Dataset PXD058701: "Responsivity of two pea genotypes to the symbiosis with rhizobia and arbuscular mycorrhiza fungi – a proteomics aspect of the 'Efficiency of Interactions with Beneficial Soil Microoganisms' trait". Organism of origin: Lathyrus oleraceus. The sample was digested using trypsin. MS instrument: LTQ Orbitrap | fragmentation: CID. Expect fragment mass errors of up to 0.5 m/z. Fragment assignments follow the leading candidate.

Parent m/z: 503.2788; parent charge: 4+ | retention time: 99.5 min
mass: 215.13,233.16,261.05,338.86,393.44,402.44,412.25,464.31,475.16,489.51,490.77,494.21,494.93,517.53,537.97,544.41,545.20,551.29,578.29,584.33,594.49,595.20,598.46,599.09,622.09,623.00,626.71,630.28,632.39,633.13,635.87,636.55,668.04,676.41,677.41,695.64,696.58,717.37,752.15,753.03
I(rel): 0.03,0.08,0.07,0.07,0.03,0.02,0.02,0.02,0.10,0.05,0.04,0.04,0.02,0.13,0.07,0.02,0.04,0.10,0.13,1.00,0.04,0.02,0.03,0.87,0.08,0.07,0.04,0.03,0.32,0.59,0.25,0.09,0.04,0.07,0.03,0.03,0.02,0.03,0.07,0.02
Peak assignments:
  233.16 a(2)
  261.05 b(2)
  475.16 y(11)+++
  489.51 b(8)++
  517.53 y(8)++
  537.97 b(9)++
  551.29 y(13)+++
  584.33 y(14)+++
  594.49 b(10)++
  633.13 y(15)+++
  668.04 b(11)++
  676.41 y(5)
  677.41 y(5) isotope
Plausible peptides:
* LFVLDHHDPLFPYLRK	secure, 99%
PTMs: none | Elemental formula: C98H144N24O22 | Calculated mass: 2009.0887 Da | Precursor mass error: -1.3 ppm | Intensity explained: 49% | Cleavages seen: 8 of 15 | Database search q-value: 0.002 | Residues whose order the peaks leave open: L4-D5, H6-D8, P12-K16